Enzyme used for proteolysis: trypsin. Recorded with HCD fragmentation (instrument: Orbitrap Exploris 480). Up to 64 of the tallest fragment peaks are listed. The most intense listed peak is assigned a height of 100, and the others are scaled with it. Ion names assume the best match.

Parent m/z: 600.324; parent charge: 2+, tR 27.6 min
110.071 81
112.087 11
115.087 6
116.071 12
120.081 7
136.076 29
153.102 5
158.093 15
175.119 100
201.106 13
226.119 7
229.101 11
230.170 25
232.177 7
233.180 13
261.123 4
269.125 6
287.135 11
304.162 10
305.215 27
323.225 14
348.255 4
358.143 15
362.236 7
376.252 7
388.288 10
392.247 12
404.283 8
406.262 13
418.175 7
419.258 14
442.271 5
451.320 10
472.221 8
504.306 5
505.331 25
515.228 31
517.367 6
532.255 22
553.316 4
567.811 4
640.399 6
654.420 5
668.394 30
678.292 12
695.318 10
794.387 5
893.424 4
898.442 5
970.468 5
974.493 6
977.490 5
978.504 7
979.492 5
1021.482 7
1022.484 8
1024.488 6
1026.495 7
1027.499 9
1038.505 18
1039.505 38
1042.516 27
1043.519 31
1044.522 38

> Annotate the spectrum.
immonium R-NH3 112.087, immonium Y 136.076, y1-NH3 158.093, y1 175.119, y2-NH3 287.135, y2 304.162, intact tag 305.215, PME internal 358.143, b1 406.262, y3-NH3 418.175, b2 505.331, y4-NH3 515.228, y4 532.255, a3 640.399, b3 668.394, y5-NH3 678.292, y5 695.318, y6 794.387

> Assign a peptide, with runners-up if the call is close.
(+304.21)-TVYPMER
Reliability: very high
Not ruled out: none

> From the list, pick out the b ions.
b1, b2 and b3.